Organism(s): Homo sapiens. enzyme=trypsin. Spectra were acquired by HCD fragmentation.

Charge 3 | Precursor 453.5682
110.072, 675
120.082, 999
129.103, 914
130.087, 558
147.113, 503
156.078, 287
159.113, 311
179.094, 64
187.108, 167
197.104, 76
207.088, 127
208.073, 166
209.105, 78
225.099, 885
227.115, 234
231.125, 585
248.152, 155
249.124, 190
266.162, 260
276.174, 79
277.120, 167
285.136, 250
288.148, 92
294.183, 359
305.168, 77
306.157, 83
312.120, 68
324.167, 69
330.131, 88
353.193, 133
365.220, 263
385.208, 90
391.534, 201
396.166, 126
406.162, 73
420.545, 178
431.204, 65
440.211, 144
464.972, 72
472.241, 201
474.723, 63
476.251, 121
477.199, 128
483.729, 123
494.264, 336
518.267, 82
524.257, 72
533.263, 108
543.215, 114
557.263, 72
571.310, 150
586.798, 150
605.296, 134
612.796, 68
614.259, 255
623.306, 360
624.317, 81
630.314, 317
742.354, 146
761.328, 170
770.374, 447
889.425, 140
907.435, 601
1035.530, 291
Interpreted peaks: y1 +K 147.113, y2 +F 294.183, y3 +A 365.220, y4 +E 494.264, y5 +E 623.306, y6 +F 770.374, y7 +H 907.435, y8 +K 1035.530, y8++ 518.267, y9++ +H 586.798, y9+++ 391.534, y10++ +S 630.314, y10+++ 420.545, b2 +VS 187.108, b3 +H 324.167, b9++ 533.263, y1-H2O 129.103, y1-NH3 130.087, y4-H2O 476.251, y5-H2O 605.296, y7-H2O 889.425, b3-H2O 306.157, b5-H2O 571.310, b9-H2O++ 524.257, a2 159.113, int(SH-CO) 197.104, int(SH-H2O) 207.088, int(SH) 225.099, int(FE-CO) 249.124, int(HK) 266.162, int(FE) 277.120, int(HF) 285.136, int(EEA-H2O) 312.120, int(EEA) 330.131, int(SHK) 353.193, int(FEE) 406.162, int(FEEA) 477.199, immonium H 110.072, immonium F 120.082
Best match: VSHKHFEEAFK (0.99)
Calculated mass: 1357.6779 Da
Precursor mass error: +3.6 ppm
Matched intensity: 75%
Protein match: Nuclear valosin-containing protein-like (NVL, O15381)
Location: 823-833
Organism: Homo sapiens
Precursor neutral mass: 1357.683 Da
Residues the ladder does not order: none